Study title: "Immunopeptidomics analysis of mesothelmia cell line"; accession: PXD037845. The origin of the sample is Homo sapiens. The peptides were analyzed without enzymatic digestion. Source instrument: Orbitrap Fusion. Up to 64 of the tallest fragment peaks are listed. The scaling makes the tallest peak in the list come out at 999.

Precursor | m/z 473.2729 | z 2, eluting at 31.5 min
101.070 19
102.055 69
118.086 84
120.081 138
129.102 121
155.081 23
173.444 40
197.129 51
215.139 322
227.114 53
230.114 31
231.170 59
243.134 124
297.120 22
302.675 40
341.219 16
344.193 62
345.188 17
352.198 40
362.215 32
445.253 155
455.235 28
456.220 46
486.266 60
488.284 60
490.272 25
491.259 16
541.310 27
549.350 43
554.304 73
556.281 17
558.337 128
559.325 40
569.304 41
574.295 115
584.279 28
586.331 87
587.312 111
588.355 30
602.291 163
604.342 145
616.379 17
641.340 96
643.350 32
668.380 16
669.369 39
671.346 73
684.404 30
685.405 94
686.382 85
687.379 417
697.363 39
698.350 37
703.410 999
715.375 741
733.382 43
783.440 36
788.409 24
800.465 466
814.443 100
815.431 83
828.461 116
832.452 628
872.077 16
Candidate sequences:
  LESRTQLV [0.99]
Bonds covered: 7 of 7
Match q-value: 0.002
Neutral mass: 944.531 Da
Labelled peaks:
  101.070 imm(Q)
  102.055 imm(E)
  118.086 y1
  215.139 a2
  230.114 internal TQ
  231.170 y2
  243.134 b2
  341.219 y3-H2O
  345.188 internal SRT
  486.266 b4
  569.304 b5-H2O
  587.312 b5
  616.379 y5
  685.405 y6-H2O
  686.382 y6-NH3
  687.379 a6
  697.363 b6-H2O
  698.350 b6-NH3
  703.410 y6
  715.375 b6
  800.465 a7
  814.443 y7-H2O
  815.431 y7-NH3
  828.461 b7
  832.452 y7